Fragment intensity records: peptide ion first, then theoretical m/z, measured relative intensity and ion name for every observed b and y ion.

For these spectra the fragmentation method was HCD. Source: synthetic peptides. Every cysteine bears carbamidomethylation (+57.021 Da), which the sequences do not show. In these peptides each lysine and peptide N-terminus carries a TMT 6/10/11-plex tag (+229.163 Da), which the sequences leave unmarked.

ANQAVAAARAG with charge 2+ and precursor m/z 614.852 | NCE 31
mz 147.076 abund 2 <y2>
mz 301.207 abund 7 <b1>
mz 374.215 abund 1 <y4>
mz 415.250 abund 4 <b2>
mz 445.252 abund 1 <y5>
mz 516.289 abund 5 <y6>
mz 541.817 abund 30 <b9²⁺>
mz 543.309 abund 5 <b3>
mz 577.336 abund 7 <b10²⁺>
mz 614.346 abund 100 <b4>
mz 615.357 abund 22 <y7>
mz 686.394 abund 5 <y8>
mz 713.414 abund 10 <b5>
mz 784.451 abund 8 <b6>
mz 814.453 abund 3 <y9>
mz 855.489 abund 5 <b7>
mz 926.526 abund 3 <b8>
mz 928.496 abund 9 <y10>

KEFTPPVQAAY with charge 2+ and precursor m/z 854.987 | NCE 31
mz 182.081 abund 11 <y1>
mz 253.118 abund 6 <y2>
mz 324.155 abund 2 <y3>
mz 452.214 abund 5 <y4>
mz 531.323 abund 9 <b5²⁺>
mz 579.850 abund 10 <b6²⁺>
mz 587.428 abund 5 <b1>
mz 629.384 abund 57 <b7²⁺>
mz 648.335 abund 2 <y6>
mz 693.413 abund 100 <b8²⁺>
mz 716.471 abund 7 <b2>
mz 728.932 abund 84 <b9²⁺>
mz 745.388 abund 36 <y7>
mz 764.450 abund 40 <b10²⁺>
mz 863.539 abund 12 <b3>
mz 964.587 abund 56 <b4>
mz 1257.761 abund 14 <b7>
mz 1385.819 abund 2 <b8>

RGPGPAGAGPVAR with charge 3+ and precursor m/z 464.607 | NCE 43
mz 175.119 abund 62 <y1>
mz 193.639 abund 8 <b1²⁺>
mz 221.642 abund 10 <y4²⁺>
mz 222.150 abund 5 <b2²⁺>
mz 246.156 abund 8 <y2>
mz 250.153 abund 2 <y5²⁺>
mz 270.676 abund 2 <b3²⁺>
mz 299.187 abund 9 <b4²⁺>
mz 345.224 abund 9 <y3>
mz 347.714 abund 9 <b5²⁺>
mz 383.232 abund 5 <b6²⁺>
mz 386.271 abund 6 <b1>
mz 398.227 abund 1 <y9²⁺>
mz 411.743 abund 21 <b7²⁺>
mz 442.277 abund 13 <y4>
mz 443.293 abund 4 <b2>
mz 447.261 abund 22 <b8²⁺>
mz 475.264 abund 6 <y11²⁺>
mz 475.772 abund 100 <b9²⁺>
mz 499.299 abund 23 <y5>
mz 524.298 abund 13 <b10²⁺>
mz 570.336 abund 9 <y6>
mz 573.833 abund 4 <b11²⁺>
mz 597.367 abund 6 <b4>
mz 609.351 abund 4 <b12²⁺>
mz 627.357 abund 35 <y7>
mz 698.394 abund 23 <y8>
mz 765.457 abund 1 <b6>
mz 795.447 abund 8 <y9>
mz 822.478 abund 3 <b7>
mz 852.469 abund 7 <y10>
mz 949.521 abund 4 <y11>
mz 950.537 abund 11 <b9>
mz 1006.543 abund 5 <y12>

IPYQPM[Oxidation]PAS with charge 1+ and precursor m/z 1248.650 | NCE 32
mz 274.140 abund 25 <y3>
mz 343.254 abund 73 <b1>
mz 421.175 abund 3 <y4>
mz 440.307 abund 6 <b2>
mz 518.228 abund 37 <y5>
mz 603.370 abund 27 <b3>
mz 646.286 abund 2 <y6>
mz 731.429 abund 100 <b4>
mz 828.482 abund 7 <b5>
mz 906.403 abund 14 <y8>
mz 975.517 abund 8 <b6>
mz 1143.607 abund 2 <b8>

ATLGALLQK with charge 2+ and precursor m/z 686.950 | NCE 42
mz 301.207 abund 91 <b1>
mz 376.276 abund 85 <y1>
mz 402.255 abund 96 <b2>
mz 486.326 abund 7 <y7²⁺>
mz 504.334 abund 65 <y2>
mz 515.339 abund 36 <b3>
mz 572.361 abund 68 <b4>
mz 617.418 abund 47 <y3>
mz 643.398 abund 100 <b5>
mz 730.502 abund 23 <y4>
mz 756.482 abund 66 <b6>
mz 801.540 abund 10 <y5>
mz 858.561 abund 31 <y6>
mz 869.566 abund 26 <b7>
mz 971.645 abund 13 <y7>
mz 997.624 abund 11 <b8>
mz 1072.693 abund 12 <y8>

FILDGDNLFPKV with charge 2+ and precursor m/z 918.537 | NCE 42
mz 377.239 abund 90 <b1>
mz 475.344 abund 10 <y2>
mz 490.323 abund 48 <b2>
mz 572.397 abund 100 <y3>
mz 603.407 abund 20 <b3>
mz 718.434 abund 43 <b4>
mz 719.465 abund 28 <y4>
mz 775.455 abund 4 <b5>
mz 832.549 abund 2 <y5>
mz 890.482 abund 26 <b6>
mz 946.592 abund 3 <y6>
mz 1004.525 abund 31 <b7>
mz 1117.609 abund 10 <b8>
mz 1118.641 abund 8 <y8>
mz 1264.677 abund 4 <b9>

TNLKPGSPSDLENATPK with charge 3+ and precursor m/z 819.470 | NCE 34
mz 237.168 abund 4 <y2²⁺>
mz 331.218 abund 7 <b1>
mz 376.276 abund 12 <y1>
mz 445.261 abund 4 <b2>
mz 458.305 abund 35 <b4²⁺>
mz 473.328 abund 100 <y2>
mz 535.342 abund 7 <b6²⁺>
mz 558.345 abund 8 <b3>
mz 574.376 abund 22 <y3>
mz 578.858 abund 24 <b7²⁺>
mz 645.413 abund 13 <y4>
mz 650.851 abund 2 <y10²⁺>
mz 670.901 abund 7 <b9²⁺>
mz 728.414 abund 83 <b10²⁺>
mz 759.456 abund 20 <y5>
mz 784.956 abund 15 <b11²⁺>
mz 849.477 abund 29 <b12²⁺>
mz 888.499 abund 12 <y6>
mz 906.499 abund 26 <b13²⁺>
mz 915.603 abund 18 <b4>
mz 942.017 abund 14 <b14²⁺>
mz 950.033 abund 5 <y14²⁺>
mz 992.541 abund 13 <b15²⁺>
mz 1001.583 abund 14 <y7>
mz 1063.597 abund 3 <y16²⁺>
mz 1116.610 abund 2 <y8>
mz 1156.709 abund 5 <b7>
mz 1300.695 abund 7 <y10>
mz 1387.727 abund 2 <y11>
mz 1541.801 abund 6 <y13>

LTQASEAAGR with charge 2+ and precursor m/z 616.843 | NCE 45
mz 175.119 abund 100 <y1>
mz 232.140 abund 17 <y2>
mz 303.178 abund 19 <y3>
mz 343.254 abund 63 <b1>
mz 374.215 abund 80 <y4>
mz 444.302 abund 37 <b2>
mz 503.257 abund 9 <y5>
mz 572.361 abund 53 <b3>
mz 590.289 abund 16 <y6>
mz 643.398 abund 47 <b4>
mz 661.326 abund 21 <y7>
mz 730.430 abund 32 <b5>
mz 789.385 abund 10 <y8>
mz 859.472 abund 37 <b6>
mz 890.433 abund 33 <y9>
mz 930.509 abund 12 <b7>

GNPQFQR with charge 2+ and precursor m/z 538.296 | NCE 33
mz 175.119 abund 72 <y1>
mz 287.192 abund 17 <b1>
mz 303.178 abund 10 <y2>
mz 401.235 abund 100 <b2>
mz 450.246 abund 6 <y3>
mz 498.287 abund 8 <b3>
mz 578.305 abund 3 <y4>
mz 626.346 abund 91 <b4>
mz 675.357 abund 43 <y5>
mz 773.414 abund 48 <b5>
mz 789.400 abund 11 <y6>
mz 901.473 abund 38 <b6>

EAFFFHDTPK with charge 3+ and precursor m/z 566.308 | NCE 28
mz 237.168 abund 2 <y2²⁺>
mz 359.213 abund 2 <b1>
mz 376.276 abund 14 <y1>
mz 413.735 abund 37 <y5²⁺>
mz 430.250 abund 2 <b2>
mz 473.328 abund 92 <y2>
mz 487.269 abund 4 <y6²⁺>
mz 504.761 abund 28 <b6²⁺>
mz 562.274 abund 100 <b7²⁺>
mz 574.376 abund 47 <y3>
mz 577.318 abund 15 <b3>
mz 612.798 abund 52 <b8²⁺>
mz 661.324 abund 1 <b9²⁺>
mz 669.856 abund 1 <y9²⁺>
mz 689.403 abund 50 <y4>
mz 724.387 abund 35 <b4>
mz 826.462 abund 7 <y5>
mz 871.455 abund 57 <b5>
mz 1008.514 abund 1 <b6>

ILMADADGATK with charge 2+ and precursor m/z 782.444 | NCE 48
mz 343.254 abund 100 <b1>
mz 376.276 abund 25 <y1>
mz 456.338 abund 58 <b2>
mz 477.323 abund 18 <y2>
mz 548.361 abund 6 <y3>
mz 587.379 abund 22 <b3>
mz 605.382 abund 26 <y4>
mz 658.416 abund 6 <b4>
mz 720.409 abund 5 <y5>
mz 791.446 abund 6 <y6>
mz 844.480 abund 2 <b6>
mz 906.473 abund 1 <y7>
mz 959.507 abund 6 <b7>
mz 977.510 abund 1 <y8>
mz 1016.528 abund 3 <b8>
mz 1108.551 abund 1 <y9>

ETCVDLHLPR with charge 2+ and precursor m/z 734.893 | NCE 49
mz 175.119 abund 42 <y1>
mz 272.172 abund 43 <y2>
mz 359.213 abund 32 <b1>
mz 385.256 abund 7 <y3>
mz 460.260 abund 13 <b2>
mz 522.315 abund 8 <y4>
mz 620.291 abund 24 <b3>
mz 635.399 abund 29 <y5>
mz 719.360 abund 8 <b4>
mz 834.386 abund 100 <b5>
mz 947.471 abund 12 <b6>

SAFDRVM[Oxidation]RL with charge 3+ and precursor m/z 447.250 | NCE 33
mz 317.202 abund 14 <b1>
mz 345.708 abund 57 <y5²⁺>
mz 403.221 abund 14 <y6²⁺>
mz 403.722 abund 71 <b5²⁺>
mz 435.238 abund 29 <y3>
mz 453.256 abund 14 <b6²⁺>
mz 526.773 abund 29 <b7²⁺>
mz 534.307 abund 14 <y4>
mz 535.308 abund 71 <b3>
mz 650.335 abund 100 <b4>